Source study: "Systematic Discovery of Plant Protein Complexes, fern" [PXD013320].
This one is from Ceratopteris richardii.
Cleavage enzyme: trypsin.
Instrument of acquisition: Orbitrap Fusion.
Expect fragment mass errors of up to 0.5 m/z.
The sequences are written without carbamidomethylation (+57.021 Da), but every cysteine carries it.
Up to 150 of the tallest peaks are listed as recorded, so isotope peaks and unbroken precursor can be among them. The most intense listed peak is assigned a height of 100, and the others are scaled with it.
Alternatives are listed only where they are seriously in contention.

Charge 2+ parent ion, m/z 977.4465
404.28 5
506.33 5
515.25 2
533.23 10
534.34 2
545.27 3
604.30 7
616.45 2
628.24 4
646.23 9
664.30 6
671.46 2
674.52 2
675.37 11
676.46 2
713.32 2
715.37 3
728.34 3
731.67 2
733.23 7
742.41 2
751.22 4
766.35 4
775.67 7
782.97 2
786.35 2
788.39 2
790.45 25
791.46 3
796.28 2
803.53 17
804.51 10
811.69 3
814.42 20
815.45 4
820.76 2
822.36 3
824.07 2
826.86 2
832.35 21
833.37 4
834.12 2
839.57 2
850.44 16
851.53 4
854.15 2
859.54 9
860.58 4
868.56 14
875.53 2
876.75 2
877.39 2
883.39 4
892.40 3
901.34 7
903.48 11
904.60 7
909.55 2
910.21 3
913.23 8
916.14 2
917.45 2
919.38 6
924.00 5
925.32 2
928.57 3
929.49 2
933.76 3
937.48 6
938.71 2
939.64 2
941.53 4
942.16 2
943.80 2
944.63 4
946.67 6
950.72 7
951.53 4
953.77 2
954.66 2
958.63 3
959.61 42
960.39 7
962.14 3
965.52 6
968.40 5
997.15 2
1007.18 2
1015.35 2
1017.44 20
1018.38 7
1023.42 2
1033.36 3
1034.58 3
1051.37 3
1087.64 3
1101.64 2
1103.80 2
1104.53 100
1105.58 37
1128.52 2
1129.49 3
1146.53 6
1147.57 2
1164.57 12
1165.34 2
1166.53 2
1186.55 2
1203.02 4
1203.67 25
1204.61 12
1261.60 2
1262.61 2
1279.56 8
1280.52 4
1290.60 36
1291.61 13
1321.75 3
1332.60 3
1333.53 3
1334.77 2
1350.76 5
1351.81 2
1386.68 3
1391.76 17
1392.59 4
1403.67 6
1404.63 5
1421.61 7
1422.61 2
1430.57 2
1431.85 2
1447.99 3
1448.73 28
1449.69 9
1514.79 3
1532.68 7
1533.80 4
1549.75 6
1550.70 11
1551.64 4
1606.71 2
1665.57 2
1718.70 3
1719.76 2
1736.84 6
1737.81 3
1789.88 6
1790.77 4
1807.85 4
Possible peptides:
1) SMADTGTSVSNLDAAEWAK - 99%
Modified residues: none
Intensity explained: 64%
Cleavages seen: 16 of 18
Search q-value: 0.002
Protein: Lactoylglutathione lyase (KP509_04G088800, A0A8T2V280)
Termini: one end was not made by the enzyme
Order not fixed by the main ion series: S1-M2, A3-D4
Peak annotations: y3 404.28; b5 506.33; y4-H2O 515.25; y4 533.23; y4 13C 534.34; b6-H2O 545.27; y5 604.30; b7-H2O 646.23; b7 664.30; y6 675.37; y6 13C 676.46; b8-H2O 733.23; y7 790.45; y7 13C 791.46; a9 822.36; b9-H2O 832.35; b9-H2O 13C 833.37; b9 850.44; b9 13C 851.53; y17-H2O²⁺ 859.54; y17²⁺ 868.56; y8 903.48; y8 13C 904.60; b10-H2O 919.38; b10 937.48; y9 1017.44; y9 13C 1018.38; b11-H2O 1033.36; b11 1051.37; y10 1104.53; y10 13C 1105.58; b12-H2O 1146.53; b12 1164.57; y11 1203.67; y11 13C 1204.61; b13-H2O 1261.60; b13 1279.56; b13 13C 1280.52; y12 1290.60; y12 13C 1291.61; b14-H2O 1332.60; b14-NH3 1333.53; b14 1350.76; b14 13C 1351.81; y13 1391.76; y13 13C 1392.59; b15-H2O 1403.67; b15 1421.61; b15 13C 1422.61; y14 1448.73; y14 13C 1449.69; y15 1549.75; b16 1550.70; b16 13C 1551.64; b17 1736.84; b17 13C 1737.81; b18-H2O 1789.88; b18 1807.85